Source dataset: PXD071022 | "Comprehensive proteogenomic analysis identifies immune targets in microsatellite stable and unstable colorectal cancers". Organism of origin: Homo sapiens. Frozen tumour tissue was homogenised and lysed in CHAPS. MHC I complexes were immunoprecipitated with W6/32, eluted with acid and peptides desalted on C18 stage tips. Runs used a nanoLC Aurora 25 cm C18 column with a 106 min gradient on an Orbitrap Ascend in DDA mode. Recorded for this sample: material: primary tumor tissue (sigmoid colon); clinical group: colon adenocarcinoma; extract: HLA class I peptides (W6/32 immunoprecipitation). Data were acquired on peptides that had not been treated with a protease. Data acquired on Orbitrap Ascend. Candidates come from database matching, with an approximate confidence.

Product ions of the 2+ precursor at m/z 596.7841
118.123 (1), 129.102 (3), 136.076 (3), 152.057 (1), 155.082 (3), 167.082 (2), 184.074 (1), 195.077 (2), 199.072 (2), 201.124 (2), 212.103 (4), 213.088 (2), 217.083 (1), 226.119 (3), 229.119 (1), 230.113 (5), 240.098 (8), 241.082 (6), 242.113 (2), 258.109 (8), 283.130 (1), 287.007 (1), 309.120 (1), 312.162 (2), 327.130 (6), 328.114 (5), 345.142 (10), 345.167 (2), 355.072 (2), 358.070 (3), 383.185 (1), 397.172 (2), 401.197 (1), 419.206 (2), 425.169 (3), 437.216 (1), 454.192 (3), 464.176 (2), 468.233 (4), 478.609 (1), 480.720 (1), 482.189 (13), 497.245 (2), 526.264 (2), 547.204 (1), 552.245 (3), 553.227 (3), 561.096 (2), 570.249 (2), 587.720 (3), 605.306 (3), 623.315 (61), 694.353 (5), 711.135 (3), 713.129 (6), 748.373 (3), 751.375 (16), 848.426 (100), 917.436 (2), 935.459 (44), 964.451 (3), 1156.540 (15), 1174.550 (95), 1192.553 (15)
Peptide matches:
1. QESPGAPSRTY | 99%
Elemental formula: C50H77N15O19; Calculated monoisotopic mass: 1191.5520 Da; Precursor error: +1.4 ppm; Explained intensity: 65%; Cleavages seen: 7 of 10; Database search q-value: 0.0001; Source protein: Protein FAM162A (FAM162A, Q96A26); Organism: Homo sapiens; Neutral mass: 1191.554 Da
Ions assigned: y2 283.130, y4 526.264, y5 623.315, y5²⁺ 312.162, y6 694.353, y7 751.375, y8 848.426, y9 935.459, y9²⁺ 468.233, b2 258.109, b3 345.142, b6 570.249, y5-H2O 605.306, b2-H2O 240.098, b2-NH3 241.082, b3-H2O 327.130, b3-NH3 328.114, b4-NH3 425.169, b5-NH3 482.189, b6-H2O 552.245, b6-NH3 553.227, b10-H2O²⁺ 497.245, a2 230.113, precursor 1192.553, internal PG 155.082, internal ES-H2O 199.072, internal ES 217.083, internal PGA 226.119, internal SPG 242.113, immonium Y 136.076